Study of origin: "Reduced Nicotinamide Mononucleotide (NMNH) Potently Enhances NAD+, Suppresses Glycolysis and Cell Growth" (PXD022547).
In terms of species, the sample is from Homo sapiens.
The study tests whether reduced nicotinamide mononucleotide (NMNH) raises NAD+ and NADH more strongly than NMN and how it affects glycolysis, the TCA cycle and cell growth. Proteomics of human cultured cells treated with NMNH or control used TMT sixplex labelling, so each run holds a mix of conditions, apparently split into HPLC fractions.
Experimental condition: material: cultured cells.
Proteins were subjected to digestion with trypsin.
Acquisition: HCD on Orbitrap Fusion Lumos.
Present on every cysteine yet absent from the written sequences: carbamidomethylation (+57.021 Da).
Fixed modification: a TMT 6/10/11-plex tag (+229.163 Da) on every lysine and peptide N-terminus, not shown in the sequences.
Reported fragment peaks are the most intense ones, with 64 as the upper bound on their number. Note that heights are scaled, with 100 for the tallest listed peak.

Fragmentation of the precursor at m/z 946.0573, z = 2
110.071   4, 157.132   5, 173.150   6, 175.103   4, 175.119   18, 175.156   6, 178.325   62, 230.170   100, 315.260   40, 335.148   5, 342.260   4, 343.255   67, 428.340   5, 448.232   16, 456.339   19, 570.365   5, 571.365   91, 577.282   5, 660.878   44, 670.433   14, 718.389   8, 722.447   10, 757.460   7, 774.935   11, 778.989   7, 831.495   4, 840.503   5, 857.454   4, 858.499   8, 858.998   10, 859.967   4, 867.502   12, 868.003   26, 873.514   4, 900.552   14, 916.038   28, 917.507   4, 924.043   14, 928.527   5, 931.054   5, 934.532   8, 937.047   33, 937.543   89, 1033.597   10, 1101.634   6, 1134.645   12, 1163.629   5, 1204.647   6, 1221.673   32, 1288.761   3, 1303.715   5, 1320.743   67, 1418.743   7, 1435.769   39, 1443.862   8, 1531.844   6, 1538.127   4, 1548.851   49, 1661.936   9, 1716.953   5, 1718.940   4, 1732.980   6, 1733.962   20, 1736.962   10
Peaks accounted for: y1 +R = 175.119 | y2 +C = 335.148 | y3 +L = 448.232 | y4 +E = 577.282 | y5 +K = 934.532 | y6 +V = 1033.597 | y7 +T = 1134.645 | y8 +S = 1221.673 | y9 +V = 1320.743 | y9 2+ = 660.878 | y10 +D = 1435.769 | y10 2+ = 718.389 | y11 +I = 1548.851 | y11 2+ = 774.935 | b1 +I = 343.255 | b2 +I = 456.339 | b3 +D = 571.365 | b4 +V = 670.433 | b5 +S = 757.460 | b6 +T = 858.499 | b9 +VKE = 1443.862 | b9 2+ = 722.447 | b10 2+ +L = 778.989 | b11 2+ +C = 858.998 | y5-NH3 = 917.507 | y8-NH3 = 1204.647 | y9-NH3 = 1303.715 | y10-NH3 = 1418.743 | y11-NH3 = 1531.844 | b6-H2O = 840.503 | a1 = 315.260 | a2 = 428.340 | precursor-H2O 2+ = 937.047 | precursor-NH3 2+ = 937.543 | tag ion = 230.170
Peptide call: IIDVSTVKELCR
Match probability: 0.99
Modified residues: only the fixed ones
Formula: C77[13C]8H149N19[15N]2O24S
Calculated mass: 1890.1014 Da
Error: -0.7 ppm
Intensity explained: 75%
Backbone bonds with an ion: 11 of 11
Protein: Oligoribonuclease, mitochondrial (REXO2, Q9Y3B8)
Protein's organism: Homo sapiens